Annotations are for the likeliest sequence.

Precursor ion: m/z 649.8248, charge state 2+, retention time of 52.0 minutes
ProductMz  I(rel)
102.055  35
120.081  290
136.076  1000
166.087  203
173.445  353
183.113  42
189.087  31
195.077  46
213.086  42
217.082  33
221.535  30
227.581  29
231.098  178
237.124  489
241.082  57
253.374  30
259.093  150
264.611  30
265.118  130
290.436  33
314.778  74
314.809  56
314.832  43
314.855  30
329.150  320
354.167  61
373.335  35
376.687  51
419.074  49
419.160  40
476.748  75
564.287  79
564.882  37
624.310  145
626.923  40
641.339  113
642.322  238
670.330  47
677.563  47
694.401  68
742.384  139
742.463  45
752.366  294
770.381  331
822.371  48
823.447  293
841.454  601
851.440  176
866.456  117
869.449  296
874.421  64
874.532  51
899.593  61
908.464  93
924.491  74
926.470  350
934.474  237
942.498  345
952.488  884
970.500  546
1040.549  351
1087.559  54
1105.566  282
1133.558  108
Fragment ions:
- 166.087: y1
- 329.150: y2
- 1040.549: y8
- 259.093: b2
- 642.322: b5
- 770.381: b6
- 869.449: b7
- 970.500: b8
- 1133.558: b9
- 241.082: b2-H2O
- 354.167: b3-H2O
- 624.310: b5-H2O
- 752.366: b6-H2O
- 376.687: b6-H2O++
- 851.440: b7-H2O
- 952.488: b8-H2O
- 476.748: b8-H2O++
- 102.055: a1
- 231.098: a2
- 742.384: a6
- 841.454: a7
- 942.498: a8
- 1105.566: a9
- 237.124: int. TY-CO
- 265.118: int. TY
- 120.081: immonium F
- 136.076: immonium Y
Potential peptides:
* EEINRQVTYF	99%
Monoisotopic mass: 1297.6303 Da
Mass error: +3.7 ppm
Backbone bonds with an ion: 6 of 9
Taxon: Homo sapiens
Order taken from the database: I3-R5

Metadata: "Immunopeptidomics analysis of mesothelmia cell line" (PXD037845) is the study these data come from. The material is from Homo sapiens. Take into account that no protease digestion was applied to these peptides. The mass spectrometer was Orbitrap Fusion.